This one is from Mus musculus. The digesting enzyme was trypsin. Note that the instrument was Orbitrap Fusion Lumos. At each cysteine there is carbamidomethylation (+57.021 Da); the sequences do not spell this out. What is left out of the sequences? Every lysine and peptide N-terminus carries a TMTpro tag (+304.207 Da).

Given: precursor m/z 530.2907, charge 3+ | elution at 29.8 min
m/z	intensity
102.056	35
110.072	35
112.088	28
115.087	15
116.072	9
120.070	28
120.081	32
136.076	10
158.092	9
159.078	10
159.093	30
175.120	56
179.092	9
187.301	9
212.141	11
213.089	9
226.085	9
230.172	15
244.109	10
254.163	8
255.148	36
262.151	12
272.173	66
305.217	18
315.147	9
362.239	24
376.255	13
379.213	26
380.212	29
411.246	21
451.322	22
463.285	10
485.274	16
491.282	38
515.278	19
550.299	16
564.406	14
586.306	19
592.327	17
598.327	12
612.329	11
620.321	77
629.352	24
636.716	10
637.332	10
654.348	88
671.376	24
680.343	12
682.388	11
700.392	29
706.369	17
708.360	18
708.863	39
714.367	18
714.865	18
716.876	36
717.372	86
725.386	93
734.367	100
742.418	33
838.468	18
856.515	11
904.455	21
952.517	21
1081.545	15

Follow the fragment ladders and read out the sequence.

Precursor at m/z 530.2907 and 3+, hence neutral mass 1587.850 Da.

Starting from water plus a proton (19.018), the y series reads from the C-terminus:
y1 175.120: +156.102 = R
y2 272.173: +97.053 = P
y 671.376: +399.203 = an unread stretch
y 742.418: +71.042 = A
From the last y ion to the intact peptide (MH+): 846.44 = an unread stretch

b series, N-terminal end first, starting from the mass of a proton (1.007):
b1 362.239: +361.232 = G with the terminal +304.21
b2 491.282: +129.043 = E
b3 620.321: +129.039 = E
b4 734.367: +114.046 = N

Between the cleavages of b 734.367 and y 742.418, by the precursor mass: 113.08 = L/I

Together the steps give GEENLA[gap 399.203]PR, with each open stretch written as its mass. L = Leu or Ile.

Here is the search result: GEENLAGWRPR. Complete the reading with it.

GWR weighs 399.202, for the gap of 399.203.
Its calculated mass is 1587.844 Da, and the precursor gives 1587.850.

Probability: 99%
Assigned peaks: 102.056 = E immonium, 112.088 = R-NH3 immonium, 158.092 = y1-NH3, 159.093 = W immonium, 175.120 = y1, 244.109 = int(GW), 254.163 = y2-H2O, 255.148 = y2-NH3, 272.173 = y2, 305.217 = whole tag, 315.147 = int(AGW), 362.239 = b1, 411.246 = y3-NH3, 463.285 = a2, 485.274 = y8++, 491.282 = b2, 592.327 = a3, 620.321 = b3, 654.348 = y5-NH3, 671.376 = y5, 706.369 = a4, 725.386 = y6-NH3, 734.367 = b4, 742.418 = y6, 838.468 = y7-NH3, 952.517 = y8-NH3